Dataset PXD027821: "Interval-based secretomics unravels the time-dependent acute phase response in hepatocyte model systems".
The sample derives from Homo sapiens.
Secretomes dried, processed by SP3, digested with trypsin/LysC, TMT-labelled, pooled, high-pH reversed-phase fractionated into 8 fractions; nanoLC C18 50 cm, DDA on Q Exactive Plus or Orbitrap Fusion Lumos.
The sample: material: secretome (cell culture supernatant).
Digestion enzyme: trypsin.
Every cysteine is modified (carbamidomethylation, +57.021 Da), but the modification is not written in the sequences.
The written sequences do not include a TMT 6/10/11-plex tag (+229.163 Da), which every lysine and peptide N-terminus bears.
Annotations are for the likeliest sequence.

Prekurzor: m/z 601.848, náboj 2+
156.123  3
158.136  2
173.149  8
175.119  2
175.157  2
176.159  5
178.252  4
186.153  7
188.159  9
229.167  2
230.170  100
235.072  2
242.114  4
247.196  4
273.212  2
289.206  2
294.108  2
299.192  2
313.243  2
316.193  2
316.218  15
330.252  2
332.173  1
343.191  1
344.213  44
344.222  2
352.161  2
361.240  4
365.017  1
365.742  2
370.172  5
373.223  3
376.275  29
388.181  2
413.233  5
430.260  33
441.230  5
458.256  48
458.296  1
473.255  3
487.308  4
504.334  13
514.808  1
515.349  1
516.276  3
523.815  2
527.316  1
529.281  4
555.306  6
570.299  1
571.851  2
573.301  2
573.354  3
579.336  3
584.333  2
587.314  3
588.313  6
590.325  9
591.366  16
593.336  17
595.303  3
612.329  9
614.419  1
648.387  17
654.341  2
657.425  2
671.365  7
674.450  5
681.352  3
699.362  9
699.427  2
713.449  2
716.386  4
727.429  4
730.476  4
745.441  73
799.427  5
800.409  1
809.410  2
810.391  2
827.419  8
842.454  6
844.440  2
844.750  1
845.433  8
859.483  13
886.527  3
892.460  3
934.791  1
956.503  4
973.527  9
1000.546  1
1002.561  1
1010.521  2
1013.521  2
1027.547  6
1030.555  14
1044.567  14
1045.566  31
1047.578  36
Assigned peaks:
230.170  cleaved tag
745.441  y5
458.256  b2
344.213  b1
430.260  a2
376.275  y1
593.336  precursor-NH3++
648.387  y4
591.366  y3
316.218  a1
859.483  y6
504.334  y2
612.329  b4
699.362  b5
827.419  b6
671.365  a5
842.454  y6-NH3
555.306  b3
370.172  int PGSQ
799.427  a6
441.230  b2-NH3
727.429  y5-H2O
487.308  y2-NH3
242.114  int PGS
573.354  y3-H2O
373.223  y5++
595.303  b4-NH3
681.352  b5-H2O
809.410  b6-H2O
810.391  b6-NH3
584.333  a4
527.316  a3
Top candidate: NNPGSQK
Confidence: very strong
Modified residues: only the fixed ones
Theoretical neutral mass: 1201.6821 Da
Intensity explained: 64%
From protein: Phosphorylase b kinase regulatory subunit beta (PHKB, Q93100)
Precursor neutral mass: 1201.681 Da
Order not fixed by the main ion series: none